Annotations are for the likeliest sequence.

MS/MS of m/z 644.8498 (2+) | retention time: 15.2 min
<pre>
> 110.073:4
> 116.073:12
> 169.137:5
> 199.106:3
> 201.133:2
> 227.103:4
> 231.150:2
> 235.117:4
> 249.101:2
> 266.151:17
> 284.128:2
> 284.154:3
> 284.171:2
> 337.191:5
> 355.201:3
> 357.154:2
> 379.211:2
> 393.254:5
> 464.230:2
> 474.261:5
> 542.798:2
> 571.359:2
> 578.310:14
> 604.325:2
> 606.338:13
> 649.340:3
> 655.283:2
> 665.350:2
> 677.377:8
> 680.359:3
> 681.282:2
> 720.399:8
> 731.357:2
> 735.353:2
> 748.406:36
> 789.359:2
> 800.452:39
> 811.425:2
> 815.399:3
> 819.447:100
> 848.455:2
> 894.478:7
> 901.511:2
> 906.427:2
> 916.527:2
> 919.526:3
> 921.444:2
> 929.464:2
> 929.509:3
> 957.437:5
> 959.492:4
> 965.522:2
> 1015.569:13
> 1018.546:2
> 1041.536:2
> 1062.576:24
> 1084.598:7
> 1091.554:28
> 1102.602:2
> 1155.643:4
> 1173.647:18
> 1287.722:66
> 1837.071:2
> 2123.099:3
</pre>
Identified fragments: 110.07: imm. H, 116.07: y1, 355.20: y4-18, 379.21: int(LQH), 542.80: b12-18^2, 578.31: b13-18^2, 606.34: b6, 665.35: y8-18, 677.38: b7, 748.41: b8, 811.43: y10, 819.45: b9, 916.53: b10, 1015.57: b11, 1084.60: b12-18, 1102.60: b12, 1155.64: b13-18, 1173.65: b13
Sequence: VLQHGAAAAPVSAP (0.90)
Modified residues: none
Chemical formula: C57H93N17O17
Error: -6.6 ppm
Cleavages seen: 9 of 13
From protein: Interleukin-4 receptor subunit alpha (IL4R, P24394)
Position in protein: 558-571
Species: Homo sapiens
Order taken from the database: V1-H4, G5-A6

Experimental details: Taxon: Homo sapiens. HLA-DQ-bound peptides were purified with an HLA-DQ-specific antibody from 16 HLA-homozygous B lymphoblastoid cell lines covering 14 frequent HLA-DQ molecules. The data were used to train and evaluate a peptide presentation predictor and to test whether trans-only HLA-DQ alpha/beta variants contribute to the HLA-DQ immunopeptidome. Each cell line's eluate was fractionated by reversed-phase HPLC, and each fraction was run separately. Sample conditions: run type: fraction series; strain: IHW09043; material: HLA-homozygous B lymphoblastoid cells; medium: RPMI with 15% fetal bovine serum and sodium pyruvate; extract: HLA-DQ-bound peptides (SPVL3 antibody affinity eluate); fraction: RP-HPLC fraction 17. The peptides under study were measured in the absence of a protease digestion step. MS used: TripleTOF 5600.